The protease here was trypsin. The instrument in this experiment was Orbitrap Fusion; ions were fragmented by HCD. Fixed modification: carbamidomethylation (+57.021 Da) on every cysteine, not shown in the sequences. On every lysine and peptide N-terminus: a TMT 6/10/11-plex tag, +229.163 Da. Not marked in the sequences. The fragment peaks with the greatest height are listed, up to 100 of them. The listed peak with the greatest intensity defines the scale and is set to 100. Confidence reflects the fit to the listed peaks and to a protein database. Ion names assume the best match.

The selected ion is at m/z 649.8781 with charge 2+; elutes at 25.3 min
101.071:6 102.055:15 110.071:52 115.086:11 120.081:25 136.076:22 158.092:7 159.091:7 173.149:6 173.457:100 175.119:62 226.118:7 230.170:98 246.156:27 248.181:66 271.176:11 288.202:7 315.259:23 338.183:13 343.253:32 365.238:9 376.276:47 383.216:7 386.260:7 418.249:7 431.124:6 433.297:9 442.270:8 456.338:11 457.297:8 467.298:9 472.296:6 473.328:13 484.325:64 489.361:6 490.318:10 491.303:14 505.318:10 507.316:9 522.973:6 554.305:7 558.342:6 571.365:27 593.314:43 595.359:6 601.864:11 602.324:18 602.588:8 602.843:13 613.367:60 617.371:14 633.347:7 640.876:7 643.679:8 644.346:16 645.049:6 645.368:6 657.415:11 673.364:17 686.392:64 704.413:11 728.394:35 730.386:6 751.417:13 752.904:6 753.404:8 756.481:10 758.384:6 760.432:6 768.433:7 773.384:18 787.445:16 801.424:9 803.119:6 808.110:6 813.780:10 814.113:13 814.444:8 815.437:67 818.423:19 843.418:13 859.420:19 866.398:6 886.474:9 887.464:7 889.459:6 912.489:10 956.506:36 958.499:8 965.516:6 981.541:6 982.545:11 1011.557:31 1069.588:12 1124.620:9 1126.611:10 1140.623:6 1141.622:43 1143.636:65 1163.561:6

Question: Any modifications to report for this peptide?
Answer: No reportable modification.

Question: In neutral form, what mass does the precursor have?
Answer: The calculation (m/z − 1.00728) × 2 returns 1297.742 Da.

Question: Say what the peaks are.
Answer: 102.055 Imm-E, 158.092 y1-NH3, 175.119 y1, 230.170 tag ion, 271.176 y2-NH3, 288.202 y2, 315.259 a1, 343.253 b1, 456.338 b2, 467.298 y4-NH3, 484.325 y4, 571.365 b3, 595.359 y5-H2O, 613.367 y5, 640.876 precursor-H2O++, 686.392 b4, 728.394 y6, 787.445 a5, 815.437 b5, 843.418 y7, 912.489 b6, 956.506 y8, 1011.557 b7

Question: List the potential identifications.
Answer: ILDDEPVIR, 0.99

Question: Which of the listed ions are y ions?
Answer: y1, y2, y4, y5, y6, y7 and y8.

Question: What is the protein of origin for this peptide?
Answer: Protein-glutamine gamma-glutamyltransferase 4 (TGM4, P49221), residues 554 to 562.